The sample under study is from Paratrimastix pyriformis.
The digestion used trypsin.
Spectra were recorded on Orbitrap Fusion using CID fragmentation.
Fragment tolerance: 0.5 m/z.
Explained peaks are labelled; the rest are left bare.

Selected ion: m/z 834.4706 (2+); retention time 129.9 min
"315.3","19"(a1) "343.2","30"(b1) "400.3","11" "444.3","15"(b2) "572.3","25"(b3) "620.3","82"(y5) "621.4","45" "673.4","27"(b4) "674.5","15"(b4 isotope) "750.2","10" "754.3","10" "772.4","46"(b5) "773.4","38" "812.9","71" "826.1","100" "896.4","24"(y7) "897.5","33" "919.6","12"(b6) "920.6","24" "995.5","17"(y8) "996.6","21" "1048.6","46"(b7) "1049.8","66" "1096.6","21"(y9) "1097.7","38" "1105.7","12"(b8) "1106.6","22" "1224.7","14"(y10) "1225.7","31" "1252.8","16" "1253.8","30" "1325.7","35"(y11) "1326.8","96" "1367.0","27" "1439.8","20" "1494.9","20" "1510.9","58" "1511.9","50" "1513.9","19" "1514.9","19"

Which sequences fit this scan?
[TMT6plex]-LTQTVFEGFIQR (99%)